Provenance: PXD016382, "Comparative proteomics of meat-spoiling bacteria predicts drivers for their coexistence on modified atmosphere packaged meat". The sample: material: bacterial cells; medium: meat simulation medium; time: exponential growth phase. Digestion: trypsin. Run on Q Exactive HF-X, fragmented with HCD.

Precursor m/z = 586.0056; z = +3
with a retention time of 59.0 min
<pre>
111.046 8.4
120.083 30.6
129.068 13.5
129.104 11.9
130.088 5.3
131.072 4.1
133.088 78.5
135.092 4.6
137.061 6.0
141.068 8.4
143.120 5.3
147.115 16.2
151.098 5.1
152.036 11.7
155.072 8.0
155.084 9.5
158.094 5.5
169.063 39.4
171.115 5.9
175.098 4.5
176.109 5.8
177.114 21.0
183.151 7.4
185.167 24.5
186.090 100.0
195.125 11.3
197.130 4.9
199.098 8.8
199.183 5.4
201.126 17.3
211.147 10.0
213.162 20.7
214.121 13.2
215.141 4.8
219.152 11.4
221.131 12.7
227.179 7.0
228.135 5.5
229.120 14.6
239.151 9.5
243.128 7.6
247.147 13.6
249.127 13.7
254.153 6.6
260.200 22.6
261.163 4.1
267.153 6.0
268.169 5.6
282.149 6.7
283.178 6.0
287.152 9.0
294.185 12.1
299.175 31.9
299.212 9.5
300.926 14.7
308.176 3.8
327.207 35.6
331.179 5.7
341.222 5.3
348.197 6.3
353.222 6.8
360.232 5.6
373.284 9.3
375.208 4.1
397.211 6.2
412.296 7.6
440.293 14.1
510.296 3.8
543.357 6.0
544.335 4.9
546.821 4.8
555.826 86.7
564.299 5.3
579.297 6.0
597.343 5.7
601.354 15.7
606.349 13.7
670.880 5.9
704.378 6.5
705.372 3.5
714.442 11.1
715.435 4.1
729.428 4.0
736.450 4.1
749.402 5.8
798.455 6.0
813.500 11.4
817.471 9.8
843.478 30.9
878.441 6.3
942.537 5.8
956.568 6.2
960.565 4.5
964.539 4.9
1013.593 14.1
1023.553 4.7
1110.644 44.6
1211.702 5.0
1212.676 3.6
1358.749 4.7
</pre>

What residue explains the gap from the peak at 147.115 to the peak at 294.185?
The residue matching the gap of 147.070 is phenylalanine (F), residue mass 147.068.

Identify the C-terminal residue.
Lysine, written K.

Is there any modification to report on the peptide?
No modification to report.

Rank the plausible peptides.
GQLVFTPGIEIGHIFK
Confidence in the match: firm
Could also be: none

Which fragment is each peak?
120.083: imm F; 129.104: y(1)-H2O; 130.088: y(1)-NH3; 143.120: int(GI-CO); 147.115: y(1); 155.084: int(PG); 158.094: a(2); 169.063: b(2)-NH3; 171.115: int(GI); 185.167: int(LV-CO); 186.090: b(2); 213.162: int(LV); 219.152: int(VF-CO); 221.131: int(FT-CO); 247.147: int(VF); 249.127: int(FT); 261.163: int(IF); 268.169: int(PGI); 282.149: b(3)-NH3; 294.185: y(2); 299.175: b(3); 308.176: int(IGH); 341.222: int(QLV); 348.197: int(VFT); 360.232: int(LVF); 397.211: int(PGIE); 510.296: int(PGIEI); 544.335: y(4); 546.821: y(10)-H2O^2+; 555.826: y(10)^2+; 597.343: y(11)-H2O^2+; 601.354: y(5); 606.349: y(11)^2+; 670.880: y(12)-H2O^2+; 714.442: y(6); 843.478: y(7); 956.568: y(8); 1013.593: y(9); 1110.644: y(10); 1211.702: y(11); 1212.676: b(12)

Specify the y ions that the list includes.
y1, y2, y4, y5, y6, y7, y8, y9, y10 and y11.

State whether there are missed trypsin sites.
Zero missed sites.

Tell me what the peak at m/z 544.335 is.
The ion y(4) gives the peak at m/z 544.335; it corresponds to the last 4 residues (HIFK), charge 1+.

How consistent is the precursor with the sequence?
The calculated m/z comes out at 585.9979, for an error of +13.1 ppm.